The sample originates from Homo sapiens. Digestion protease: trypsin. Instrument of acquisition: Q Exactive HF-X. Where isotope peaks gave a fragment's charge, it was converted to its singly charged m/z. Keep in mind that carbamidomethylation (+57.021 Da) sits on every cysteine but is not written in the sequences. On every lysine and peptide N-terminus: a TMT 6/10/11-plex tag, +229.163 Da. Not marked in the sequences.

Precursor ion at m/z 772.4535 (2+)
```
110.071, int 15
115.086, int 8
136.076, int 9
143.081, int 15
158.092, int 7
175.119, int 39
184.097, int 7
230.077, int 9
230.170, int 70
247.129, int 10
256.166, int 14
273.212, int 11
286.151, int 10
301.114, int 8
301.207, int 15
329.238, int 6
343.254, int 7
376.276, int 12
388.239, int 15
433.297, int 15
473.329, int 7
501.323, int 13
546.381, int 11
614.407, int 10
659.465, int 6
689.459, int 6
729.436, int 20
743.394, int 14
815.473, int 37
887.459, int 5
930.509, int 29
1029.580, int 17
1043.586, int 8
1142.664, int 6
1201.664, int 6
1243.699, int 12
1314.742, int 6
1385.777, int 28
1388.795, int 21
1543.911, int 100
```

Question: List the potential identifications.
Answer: ASLLDSNVLVQR
Chance of being right: 99%

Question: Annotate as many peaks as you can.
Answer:
158.092,y1-17
175.119,y1
230.170,cleaved tag
273.212,a1
286.151,y2-17
301.207,b1
388.239,b2
473.329,a3
501.323,b3
614.407,b4
729.436,b5
815.473,y7
930.509,b7
1029.580,b8
1043.586,y9
1142.664,b9
1243.699,y11

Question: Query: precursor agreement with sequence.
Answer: With a calculated m/z of 772.4539, the error comes to -0.5 ppm.

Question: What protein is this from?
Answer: Protein DOP1B (DOP1B, Q9Y3R5), residues 233 to 244.

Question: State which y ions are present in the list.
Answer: y1, y7, y9 and y11.

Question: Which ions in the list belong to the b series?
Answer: b1, b2, b3, b4, b5, b7, b8 and b9.